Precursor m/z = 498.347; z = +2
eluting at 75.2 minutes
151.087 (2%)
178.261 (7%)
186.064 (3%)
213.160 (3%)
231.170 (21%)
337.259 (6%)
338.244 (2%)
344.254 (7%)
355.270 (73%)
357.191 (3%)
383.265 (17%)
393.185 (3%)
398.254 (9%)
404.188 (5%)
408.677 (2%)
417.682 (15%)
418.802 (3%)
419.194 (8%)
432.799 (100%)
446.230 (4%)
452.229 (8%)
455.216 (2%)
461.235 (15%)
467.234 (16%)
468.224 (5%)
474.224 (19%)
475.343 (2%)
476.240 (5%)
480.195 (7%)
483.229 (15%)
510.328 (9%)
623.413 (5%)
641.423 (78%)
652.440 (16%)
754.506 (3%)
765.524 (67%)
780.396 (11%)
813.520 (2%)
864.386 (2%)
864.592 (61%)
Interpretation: KLIPSIIVL [very strong]
Mods: none; Chemical formula: C49H90N10O11; Monoisotopic mass: 994.6791 Da; Cleavages seen: 5 of 8; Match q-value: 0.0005; Species: Homo sapiens; Stretches of unproven order: K1-L2, P4-I6
Annotated peaks: {"y2-H2O": 213.16, "y2": 231.17, "b3-H2O": 337.26, "b3-NH3": 338.24, "y3": 344.25, "b3": 355.27, "b7²⁺": 383.27, "b8²⁺": 432.80, "int. PSIIV": 510.33, "y6-H2O": 623.41, "y6": 641.42, "b6": 652.44, "y7": 754.51, "b7": 765.52, "b8": 864.59}

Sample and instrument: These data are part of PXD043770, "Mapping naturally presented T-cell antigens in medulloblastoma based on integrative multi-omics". The sample under study is from Homo sapiens. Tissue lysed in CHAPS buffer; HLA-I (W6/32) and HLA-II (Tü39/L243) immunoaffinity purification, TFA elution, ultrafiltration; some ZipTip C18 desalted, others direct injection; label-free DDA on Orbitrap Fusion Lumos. Peptides analyzed as is, no protease digest. Fragmentation: CID; instrument: Orbitrap Fusion Lumos.